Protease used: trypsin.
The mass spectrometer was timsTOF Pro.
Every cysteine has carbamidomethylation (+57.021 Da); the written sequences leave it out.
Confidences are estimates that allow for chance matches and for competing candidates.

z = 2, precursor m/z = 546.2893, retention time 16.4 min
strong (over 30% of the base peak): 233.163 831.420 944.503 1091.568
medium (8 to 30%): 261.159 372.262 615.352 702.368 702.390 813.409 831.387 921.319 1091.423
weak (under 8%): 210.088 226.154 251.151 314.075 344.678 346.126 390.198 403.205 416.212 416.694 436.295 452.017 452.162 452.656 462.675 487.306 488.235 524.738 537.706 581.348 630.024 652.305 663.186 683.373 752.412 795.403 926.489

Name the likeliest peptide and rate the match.
FLESENPKK
ID confidence: 99%

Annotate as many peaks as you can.
* 226.154 = int. PK
* 233.163 = a2
* 261.159 = b2
* 346.126 = int. ESE
* 372.262 = y3
* 390.198 = b3
* 416.212 = y7++
* 615.352 = y5
* 702.368 = y6
* 813.409 = y7-H2O
* 831.420 = y7
* 926.489 = y8-H2O
* 944.503 = y8
* 1091.568 = precursor

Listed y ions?
y3, y5, y6, y7 and y8.

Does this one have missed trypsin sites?
1; cleavage was missed after K8.

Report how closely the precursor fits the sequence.
Expected m/z 546.2902; deviation -1.7 ppm.